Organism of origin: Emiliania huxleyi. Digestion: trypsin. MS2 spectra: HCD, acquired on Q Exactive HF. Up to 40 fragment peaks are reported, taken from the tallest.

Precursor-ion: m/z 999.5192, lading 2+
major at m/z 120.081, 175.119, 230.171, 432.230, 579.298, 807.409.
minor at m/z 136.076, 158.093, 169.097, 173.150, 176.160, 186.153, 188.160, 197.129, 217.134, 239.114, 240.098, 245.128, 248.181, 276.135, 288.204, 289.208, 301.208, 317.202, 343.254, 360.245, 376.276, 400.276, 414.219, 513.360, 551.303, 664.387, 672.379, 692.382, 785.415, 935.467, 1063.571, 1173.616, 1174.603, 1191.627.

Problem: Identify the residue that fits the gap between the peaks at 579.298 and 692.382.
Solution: Subtraction gives 113.084, which matches the residue mass of leucine or isoleucine (L/I) (113.084).

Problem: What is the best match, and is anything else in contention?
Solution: (tmt)-SDFIDQPFFQQQLR, 99%

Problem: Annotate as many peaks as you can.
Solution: imm. F at 120.08, y1-NH3 at 158.09, y1 at 175.12, internal-PF-CO at 217.13, intact tag at 230.17, internal-PF at 245.13, internal-FQ at 276.14, y2 at 288.20, a1 at 289.21, b1 at 317.20, b2-H2O at 414.22, b2 at 432.23, a3 at 551.30, b3 at 579.30, a4 at 664.39, y5 at 672.38, b4 at 692.38, b5 at 807.41, b6 at 935.47, y8 at 1063.57, y9-NH3 at 1174.60, y9 at 1191.63

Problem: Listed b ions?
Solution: b1, b2, b3, b4, b5 and b6.

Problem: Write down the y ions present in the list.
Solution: y1, y2, y5, y8 and y9.